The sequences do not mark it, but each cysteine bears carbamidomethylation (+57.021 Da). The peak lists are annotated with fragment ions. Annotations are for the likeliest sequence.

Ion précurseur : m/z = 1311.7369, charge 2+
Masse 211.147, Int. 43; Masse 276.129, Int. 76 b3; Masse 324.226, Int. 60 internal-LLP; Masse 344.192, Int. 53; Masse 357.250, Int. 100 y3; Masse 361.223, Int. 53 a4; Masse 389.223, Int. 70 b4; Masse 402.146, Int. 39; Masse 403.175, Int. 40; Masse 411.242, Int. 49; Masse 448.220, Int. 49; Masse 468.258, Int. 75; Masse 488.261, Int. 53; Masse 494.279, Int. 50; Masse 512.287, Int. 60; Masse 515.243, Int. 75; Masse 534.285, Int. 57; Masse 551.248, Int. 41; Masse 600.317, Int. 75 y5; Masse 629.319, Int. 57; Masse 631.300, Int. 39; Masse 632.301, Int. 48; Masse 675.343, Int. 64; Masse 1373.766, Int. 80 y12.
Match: GAFLVSGIYDLLPILSTYVNEPLK
Estimated confidence: low, 60%
Lower-ranked matches: -
Measured neutral mass: 2621.459 Da

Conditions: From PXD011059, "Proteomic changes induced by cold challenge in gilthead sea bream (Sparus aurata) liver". Biological source: Sparus aurata. Proteolysis was carried out with trypsin. Mass spectrometer: Q-Tof Ultima.